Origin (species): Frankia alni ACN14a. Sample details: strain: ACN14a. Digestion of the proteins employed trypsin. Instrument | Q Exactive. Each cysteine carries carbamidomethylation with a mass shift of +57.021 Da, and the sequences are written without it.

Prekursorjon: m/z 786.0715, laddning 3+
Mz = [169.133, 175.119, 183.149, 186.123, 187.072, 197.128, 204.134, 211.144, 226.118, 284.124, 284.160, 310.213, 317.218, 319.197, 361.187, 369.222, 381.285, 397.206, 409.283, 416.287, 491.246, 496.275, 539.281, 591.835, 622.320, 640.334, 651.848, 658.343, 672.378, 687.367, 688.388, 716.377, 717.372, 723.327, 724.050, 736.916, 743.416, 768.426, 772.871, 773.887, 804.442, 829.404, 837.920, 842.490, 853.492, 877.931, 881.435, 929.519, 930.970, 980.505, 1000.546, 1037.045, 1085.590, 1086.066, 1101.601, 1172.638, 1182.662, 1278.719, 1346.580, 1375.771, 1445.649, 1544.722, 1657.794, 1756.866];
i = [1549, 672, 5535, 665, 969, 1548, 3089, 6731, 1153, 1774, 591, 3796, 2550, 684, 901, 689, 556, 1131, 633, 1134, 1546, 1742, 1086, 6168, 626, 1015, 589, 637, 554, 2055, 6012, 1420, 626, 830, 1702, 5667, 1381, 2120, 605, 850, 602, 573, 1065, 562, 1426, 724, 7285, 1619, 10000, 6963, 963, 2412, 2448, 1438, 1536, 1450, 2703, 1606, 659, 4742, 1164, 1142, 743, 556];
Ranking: {"GEPLVVSQDEGVRADTSAEVLGK": 0.99}
PTMs: none
Calculated mass: 2355.1918 Da
Precursor error: +0.4 ppm
Explained intensity: 40%
Bonds covered: 13 of 22
Order not fixed by the main ion series: G1-E2, G11-D15, T16-E19, G22-K23
Peak labels: 930.970 = y(18)++; 881.435 = y(17)++; 980.505 = y(19)++; 310.213 = PLV internal; 204.134 = y(2); 317.218 = y(3); 1037.045 = y(20)++; 284.124 = b(3); 496.275 = b(5); 724.050 = y(21)+++; 716.377 = y(14)++; 416.287 = y(4); 397.206 = b(4); 837.920 = y(16)++; 187.072 = b(2); 773.887 = y(15)++; 1657.794 = y(16)-NH3; 186.123 = y(2)-H2O; 409.283 = PLVV internal; 804.442 = y(8); 651.848 = y(13)++; 829.404 = y(16)-NH3++